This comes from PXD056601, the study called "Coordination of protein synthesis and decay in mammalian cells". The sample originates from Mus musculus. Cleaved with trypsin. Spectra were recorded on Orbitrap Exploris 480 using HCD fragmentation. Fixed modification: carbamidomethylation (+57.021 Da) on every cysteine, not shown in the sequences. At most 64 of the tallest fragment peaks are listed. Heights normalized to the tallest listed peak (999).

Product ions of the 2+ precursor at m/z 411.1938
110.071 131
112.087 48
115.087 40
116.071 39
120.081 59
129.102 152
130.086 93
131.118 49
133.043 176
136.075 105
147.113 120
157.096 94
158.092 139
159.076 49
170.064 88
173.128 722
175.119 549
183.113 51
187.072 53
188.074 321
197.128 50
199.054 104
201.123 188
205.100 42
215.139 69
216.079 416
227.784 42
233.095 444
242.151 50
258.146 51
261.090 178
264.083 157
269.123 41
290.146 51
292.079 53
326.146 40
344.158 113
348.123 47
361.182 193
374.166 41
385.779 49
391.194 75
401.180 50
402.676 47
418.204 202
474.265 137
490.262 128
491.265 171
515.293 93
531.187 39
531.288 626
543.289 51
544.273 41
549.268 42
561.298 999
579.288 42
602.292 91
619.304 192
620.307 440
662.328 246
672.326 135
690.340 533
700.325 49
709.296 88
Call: MESLGER (almost certain, 98%)
Mods: none
Calculated mass: 820.3749 Da
Precursor mass error: -2.3 ppm
Matched intensity: 37%
Bonds covered: 5 of 6
Protein: Isoform 2 of Glutaminase kidney isoform, mitochondrial (Gls, D3Z7P3-2)
Taxon: Mus musculus
Peaks accounted for: R-NH3 immonium = 112.087; y1-NH3 = 158.092; y1 = 175.119; a2 = 233.095; SLG internal = 258.146; b2 = 261.090; y3-NH3 = 344.158; b3 = 348.123; y3 = 361.182; y4 = 474.265; y5-H2O = 543.289; y5-NH3 = 544.273; y5 = 561.298; y6-H2O = 672.326; y6 = 690.340